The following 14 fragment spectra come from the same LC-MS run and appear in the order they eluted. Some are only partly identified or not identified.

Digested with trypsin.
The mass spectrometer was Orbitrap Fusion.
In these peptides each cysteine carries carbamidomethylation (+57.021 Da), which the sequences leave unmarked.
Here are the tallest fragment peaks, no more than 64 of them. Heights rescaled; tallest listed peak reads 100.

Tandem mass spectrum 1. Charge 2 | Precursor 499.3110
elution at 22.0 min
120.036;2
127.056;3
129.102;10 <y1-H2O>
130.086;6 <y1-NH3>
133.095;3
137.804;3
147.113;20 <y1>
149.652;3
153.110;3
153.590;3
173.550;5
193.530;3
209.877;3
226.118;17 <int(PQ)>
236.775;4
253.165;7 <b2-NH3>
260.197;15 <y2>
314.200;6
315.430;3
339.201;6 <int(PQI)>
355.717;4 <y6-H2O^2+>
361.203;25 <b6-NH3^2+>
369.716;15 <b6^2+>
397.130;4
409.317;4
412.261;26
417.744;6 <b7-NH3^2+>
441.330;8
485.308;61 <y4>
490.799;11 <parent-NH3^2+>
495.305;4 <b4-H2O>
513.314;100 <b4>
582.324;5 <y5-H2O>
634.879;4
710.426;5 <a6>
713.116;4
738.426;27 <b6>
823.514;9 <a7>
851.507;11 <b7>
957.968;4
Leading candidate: LRKDPQIK - fairly confident

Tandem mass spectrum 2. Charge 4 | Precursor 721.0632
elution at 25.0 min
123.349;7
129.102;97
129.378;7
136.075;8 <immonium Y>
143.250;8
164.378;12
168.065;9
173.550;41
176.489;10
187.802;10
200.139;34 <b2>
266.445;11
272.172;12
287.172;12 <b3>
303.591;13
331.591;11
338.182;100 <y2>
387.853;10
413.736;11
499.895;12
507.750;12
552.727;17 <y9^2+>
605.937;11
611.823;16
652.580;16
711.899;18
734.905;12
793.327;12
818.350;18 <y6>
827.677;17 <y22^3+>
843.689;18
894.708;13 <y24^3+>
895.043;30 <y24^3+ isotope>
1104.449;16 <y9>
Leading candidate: AKSNSSYSNEHGSDVTLNGDHNNDYR - tentative

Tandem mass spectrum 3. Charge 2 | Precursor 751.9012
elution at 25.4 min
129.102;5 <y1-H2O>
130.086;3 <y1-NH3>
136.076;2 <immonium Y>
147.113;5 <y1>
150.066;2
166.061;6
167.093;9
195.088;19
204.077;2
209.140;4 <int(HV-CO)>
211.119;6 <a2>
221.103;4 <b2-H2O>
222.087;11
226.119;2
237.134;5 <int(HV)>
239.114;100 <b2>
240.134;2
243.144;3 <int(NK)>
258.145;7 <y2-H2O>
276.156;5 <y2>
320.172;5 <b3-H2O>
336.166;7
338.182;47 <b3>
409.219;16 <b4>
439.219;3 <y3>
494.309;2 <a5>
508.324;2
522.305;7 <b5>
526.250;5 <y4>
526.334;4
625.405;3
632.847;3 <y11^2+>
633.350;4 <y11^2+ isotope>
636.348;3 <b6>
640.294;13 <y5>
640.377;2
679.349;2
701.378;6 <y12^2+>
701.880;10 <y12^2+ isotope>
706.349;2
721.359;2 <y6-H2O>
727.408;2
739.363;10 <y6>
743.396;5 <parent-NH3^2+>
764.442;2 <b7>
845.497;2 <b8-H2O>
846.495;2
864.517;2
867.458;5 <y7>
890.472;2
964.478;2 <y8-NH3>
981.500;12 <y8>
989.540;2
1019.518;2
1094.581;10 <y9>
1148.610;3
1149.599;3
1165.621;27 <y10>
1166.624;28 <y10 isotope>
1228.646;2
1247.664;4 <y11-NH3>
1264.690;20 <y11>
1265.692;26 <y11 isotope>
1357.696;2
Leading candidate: THVALNKVNSYEK - confident

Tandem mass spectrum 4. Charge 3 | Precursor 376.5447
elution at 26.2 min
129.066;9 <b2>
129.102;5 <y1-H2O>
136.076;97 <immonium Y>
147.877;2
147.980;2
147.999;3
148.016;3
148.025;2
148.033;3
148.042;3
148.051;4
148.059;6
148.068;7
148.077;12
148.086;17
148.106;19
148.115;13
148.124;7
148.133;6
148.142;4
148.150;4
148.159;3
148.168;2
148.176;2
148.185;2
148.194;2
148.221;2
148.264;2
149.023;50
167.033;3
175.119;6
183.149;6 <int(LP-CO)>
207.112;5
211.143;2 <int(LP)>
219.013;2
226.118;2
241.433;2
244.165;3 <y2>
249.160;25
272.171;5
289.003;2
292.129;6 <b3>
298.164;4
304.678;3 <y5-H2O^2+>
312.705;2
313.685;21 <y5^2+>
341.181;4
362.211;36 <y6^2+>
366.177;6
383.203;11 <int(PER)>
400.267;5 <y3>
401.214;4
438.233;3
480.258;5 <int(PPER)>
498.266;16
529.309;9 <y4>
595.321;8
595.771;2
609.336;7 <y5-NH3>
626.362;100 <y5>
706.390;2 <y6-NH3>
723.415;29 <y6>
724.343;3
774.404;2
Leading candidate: GAYLPPERPK - confident

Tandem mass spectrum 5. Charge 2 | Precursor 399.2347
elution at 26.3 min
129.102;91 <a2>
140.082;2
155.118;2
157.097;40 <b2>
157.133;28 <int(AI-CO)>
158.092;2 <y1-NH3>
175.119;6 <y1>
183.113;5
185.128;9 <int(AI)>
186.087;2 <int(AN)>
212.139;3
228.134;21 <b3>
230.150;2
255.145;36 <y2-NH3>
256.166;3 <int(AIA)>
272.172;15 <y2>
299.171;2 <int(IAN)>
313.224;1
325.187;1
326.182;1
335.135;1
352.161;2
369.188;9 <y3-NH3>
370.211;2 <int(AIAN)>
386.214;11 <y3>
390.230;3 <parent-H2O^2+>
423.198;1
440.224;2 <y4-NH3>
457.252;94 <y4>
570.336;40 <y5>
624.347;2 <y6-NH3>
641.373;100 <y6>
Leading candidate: GVAIANPR - confident

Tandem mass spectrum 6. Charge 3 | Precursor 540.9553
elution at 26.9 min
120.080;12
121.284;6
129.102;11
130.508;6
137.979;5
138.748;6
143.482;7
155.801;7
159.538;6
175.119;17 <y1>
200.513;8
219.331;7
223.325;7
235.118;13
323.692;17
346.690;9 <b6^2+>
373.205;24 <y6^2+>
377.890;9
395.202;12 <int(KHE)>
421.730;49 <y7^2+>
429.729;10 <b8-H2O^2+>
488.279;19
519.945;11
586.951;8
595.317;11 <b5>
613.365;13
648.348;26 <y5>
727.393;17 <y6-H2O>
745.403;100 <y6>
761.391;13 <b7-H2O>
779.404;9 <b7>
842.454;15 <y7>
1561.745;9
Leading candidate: IKHESPSPPTMLQR - fairly confident

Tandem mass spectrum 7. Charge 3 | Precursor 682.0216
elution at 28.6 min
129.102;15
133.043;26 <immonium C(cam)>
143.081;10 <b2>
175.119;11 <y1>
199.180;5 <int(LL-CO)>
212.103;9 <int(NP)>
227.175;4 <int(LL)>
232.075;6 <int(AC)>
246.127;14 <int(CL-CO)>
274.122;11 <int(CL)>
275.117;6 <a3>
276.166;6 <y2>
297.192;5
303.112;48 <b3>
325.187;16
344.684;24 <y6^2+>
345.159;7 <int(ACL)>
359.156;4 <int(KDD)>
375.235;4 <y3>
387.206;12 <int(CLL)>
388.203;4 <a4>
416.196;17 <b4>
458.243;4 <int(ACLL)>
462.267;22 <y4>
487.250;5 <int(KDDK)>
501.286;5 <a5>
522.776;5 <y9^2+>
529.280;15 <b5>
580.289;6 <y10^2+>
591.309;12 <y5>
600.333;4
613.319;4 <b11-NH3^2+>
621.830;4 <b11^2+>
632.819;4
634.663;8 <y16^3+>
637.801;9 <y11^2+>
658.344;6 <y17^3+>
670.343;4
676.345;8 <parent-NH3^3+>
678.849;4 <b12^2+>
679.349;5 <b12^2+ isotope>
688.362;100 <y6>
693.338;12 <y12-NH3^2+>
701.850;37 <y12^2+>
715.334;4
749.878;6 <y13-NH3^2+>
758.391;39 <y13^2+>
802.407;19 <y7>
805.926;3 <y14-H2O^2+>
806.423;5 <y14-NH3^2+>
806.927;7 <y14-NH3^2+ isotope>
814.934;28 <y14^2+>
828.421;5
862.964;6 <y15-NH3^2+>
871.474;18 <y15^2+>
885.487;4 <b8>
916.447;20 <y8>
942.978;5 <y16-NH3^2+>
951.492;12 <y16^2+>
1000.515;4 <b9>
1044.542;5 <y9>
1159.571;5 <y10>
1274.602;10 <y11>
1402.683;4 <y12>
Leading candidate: AACLLIKDDKNNPESVTR - confident

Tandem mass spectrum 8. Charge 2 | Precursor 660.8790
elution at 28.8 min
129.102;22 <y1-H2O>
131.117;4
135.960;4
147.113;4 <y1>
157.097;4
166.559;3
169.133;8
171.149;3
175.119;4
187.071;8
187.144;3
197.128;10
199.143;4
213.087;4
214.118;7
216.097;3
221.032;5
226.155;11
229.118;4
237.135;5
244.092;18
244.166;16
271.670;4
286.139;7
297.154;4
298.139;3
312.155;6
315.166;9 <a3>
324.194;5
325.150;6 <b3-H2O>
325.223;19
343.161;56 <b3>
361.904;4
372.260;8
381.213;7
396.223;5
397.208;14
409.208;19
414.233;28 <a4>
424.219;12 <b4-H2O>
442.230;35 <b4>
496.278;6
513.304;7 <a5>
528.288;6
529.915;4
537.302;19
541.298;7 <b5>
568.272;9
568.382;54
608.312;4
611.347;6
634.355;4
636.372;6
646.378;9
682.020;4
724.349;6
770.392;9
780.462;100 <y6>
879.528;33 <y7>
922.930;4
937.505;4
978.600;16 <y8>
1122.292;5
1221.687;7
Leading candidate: NDIVVTKKEFK - fairly confident

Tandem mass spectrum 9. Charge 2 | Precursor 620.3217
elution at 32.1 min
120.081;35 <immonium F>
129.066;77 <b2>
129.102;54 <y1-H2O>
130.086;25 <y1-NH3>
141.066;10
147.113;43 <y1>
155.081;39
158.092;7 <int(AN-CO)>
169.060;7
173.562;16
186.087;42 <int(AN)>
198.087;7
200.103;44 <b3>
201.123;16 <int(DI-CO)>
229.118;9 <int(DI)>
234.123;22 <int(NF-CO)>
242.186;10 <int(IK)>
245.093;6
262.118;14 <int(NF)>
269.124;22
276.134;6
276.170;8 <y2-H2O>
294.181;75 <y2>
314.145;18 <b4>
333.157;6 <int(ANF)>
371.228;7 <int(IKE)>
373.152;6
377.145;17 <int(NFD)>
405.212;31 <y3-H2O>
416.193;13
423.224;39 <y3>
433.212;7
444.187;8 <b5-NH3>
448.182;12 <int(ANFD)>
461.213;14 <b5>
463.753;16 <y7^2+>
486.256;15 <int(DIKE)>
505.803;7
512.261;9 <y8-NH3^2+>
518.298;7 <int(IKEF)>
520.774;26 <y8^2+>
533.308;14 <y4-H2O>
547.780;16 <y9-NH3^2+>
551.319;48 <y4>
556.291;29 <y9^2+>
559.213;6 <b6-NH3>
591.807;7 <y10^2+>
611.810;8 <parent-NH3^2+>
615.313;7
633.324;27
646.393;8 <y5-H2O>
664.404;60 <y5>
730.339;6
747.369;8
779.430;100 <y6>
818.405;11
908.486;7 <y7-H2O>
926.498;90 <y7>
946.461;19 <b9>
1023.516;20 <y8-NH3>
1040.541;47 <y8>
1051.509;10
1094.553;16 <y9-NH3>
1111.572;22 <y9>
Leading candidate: GAANFDIKEFK - confident

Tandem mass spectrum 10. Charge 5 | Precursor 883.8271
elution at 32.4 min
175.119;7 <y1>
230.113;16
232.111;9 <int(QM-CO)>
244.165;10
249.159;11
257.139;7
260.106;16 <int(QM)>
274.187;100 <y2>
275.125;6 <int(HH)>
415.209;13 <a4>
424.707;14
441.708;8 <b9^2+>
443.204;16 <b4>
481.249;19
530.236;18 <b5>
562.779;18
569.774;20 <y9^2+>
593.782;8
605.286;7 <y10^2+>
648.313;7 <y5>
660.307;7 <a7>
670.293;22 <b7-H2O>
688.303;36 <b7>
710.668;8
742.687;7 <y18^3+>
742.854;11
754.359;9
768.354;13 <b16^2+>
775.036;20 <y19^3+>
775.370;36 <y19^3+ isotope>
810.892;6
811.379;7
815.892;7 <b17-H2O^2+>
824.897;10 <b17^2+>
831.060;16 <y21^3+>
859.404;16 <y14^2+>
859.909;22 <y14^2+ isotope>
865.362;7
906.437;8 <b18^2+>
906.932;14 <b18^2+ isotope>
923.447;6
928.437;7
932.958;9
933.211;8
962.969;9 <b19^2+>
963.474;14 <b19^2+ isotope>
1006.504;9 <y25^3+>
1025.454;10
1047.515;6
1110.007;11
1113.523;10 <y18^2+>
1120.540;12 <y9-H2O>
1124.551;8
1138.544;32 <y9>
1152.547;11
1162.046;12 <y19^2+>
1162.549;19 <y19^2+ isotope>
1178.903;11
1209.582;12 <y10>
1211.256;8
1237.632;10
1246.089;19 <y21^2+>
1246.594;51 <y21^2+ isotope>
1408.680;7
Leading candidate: ASFHSGTPPPFGGASHLYIPAPPHHHPHHHAPQQHQMDVR - fairly confident

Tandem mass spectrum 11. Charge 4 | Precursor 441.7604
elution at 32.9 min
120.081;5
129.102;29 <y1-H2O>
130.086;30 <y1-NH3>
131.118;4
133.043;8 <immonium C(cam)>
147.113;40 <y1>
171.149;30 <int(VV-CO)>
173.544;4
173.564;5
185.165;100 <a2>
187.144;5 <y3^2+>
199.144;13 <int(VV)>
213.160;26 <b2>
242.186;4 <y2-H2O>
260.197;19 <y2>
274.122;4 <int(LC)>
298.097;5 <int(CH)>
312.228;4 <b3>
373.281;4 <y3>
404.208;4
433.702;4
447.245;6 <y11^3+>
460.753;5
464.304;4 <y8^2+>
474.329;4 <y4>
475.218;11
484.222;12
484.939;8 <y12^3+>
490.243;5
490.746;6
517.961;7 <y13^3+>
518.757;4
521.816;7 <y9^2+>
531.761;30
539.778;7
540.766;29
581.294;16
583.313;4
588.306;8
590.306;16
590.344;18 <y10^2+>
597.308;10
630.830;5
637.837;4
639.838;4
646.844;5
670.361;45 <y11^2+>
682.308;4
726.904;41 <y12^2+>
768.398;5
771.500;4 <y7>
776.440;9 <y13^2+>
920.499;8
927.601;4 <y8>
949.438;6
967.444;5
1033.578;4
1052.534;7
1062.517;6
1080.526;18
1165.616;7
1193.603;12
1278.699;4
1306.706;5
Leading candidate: LVVLCHDRPTVTLLK - confident

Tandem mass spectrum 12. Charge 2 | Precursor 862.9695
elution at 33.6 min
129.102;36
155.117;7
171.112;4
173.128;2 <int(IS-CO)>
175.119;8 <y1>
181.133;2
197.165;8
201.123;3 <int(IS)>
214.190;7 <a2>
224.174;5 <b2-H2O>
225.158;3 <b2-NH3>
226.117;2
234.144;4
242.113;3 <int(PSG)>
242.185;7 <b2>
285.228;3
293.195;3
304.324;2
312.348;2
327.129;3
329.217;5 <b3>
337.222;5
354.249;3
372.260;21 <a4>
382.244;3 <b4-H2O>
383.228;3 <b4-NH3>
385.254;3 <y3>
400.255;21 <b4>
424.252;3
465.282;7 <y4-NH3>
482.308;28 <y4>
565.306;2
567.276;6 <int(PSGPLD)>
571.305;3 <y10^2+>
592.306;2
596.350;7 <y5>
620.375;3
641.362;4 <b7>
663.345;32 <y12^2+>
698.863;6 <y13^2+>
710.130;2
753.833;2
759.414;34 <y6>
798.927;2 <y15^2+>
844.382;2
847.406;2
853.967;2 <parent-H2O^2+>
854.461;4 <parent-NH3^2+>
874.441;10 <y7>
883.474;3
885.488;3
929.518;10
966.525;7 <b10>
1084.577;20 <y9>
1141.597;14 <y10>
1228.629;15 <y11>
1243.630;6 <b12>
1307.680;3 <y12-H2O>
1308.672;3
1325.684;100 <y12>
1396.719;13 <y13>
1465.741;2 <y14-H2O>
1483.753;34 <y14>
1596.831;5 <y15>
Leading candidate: KISAPSGPLDYNPPLR - confident

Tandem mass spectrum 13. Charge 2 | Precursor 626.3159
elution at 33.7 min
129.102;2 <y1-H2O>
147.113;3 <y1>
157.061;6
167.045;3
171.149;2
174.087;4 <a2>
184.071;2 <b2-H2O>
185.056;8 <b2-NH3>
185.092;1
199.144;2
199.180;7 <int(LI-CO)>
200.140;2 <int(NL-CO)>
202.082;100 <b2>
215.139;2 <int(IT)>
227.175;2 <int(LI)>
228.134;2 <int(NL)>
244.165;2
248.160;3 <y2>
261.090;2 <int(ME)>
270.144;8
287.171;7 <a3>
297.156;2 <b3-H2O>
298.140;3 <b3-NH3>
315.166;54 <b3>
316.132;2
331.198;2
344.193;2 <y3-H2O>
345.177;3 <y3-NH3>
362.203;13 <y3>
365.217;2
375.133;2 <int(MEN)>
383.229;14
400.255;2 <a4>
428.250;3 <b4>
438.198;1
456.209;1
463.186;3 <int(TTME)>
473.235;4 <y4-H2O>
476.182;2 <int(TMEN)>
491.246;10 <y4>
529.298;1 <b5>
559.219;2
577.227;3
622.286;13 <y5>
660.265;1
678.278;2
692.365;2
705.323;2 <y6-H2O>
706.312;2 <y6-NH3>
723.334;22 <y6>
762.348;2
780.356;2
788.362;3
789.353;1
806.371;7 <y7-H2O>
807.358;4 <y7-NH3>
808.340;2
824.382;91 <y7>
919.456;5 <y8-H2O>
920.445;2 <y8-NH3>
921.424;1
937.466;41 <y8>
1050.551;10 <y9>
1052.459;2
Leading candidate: SNLITTMENTK - confident

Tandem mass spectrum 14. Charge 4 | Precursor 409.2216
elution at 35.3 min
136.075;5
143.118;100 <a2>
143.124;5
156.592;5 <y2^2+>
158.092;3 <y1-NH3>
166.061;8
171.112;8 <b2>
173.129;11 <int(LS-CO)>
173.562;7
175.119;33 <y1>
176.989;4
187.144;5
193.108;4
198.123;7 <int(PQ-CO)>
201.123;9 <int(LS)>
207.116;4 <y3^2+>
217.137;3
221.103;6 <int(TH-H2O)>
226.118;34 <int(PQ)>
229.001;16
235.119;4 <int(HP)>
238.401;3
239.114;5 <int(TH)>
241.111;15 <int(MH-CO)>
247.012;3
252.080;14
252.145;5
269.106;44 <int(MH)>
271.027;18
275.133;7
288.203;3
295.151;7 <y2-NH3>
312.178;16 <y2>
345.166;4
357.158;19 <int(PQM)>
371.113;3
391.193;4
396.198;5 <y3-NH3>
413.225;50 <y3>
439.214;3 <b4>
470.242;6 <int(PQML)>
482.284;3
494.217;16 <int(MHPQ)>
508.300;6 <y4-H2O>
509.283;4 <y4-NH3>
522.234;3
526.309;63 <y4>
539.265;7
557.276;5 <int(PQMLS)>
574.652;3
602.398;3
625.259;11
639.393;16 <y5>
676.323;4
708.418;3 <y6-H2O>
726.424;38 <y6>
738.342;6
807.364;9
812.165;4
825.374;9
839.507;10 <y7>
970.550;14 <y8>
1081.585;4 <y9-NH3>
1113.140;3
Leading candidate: GLMHPQMLSILTHR - confident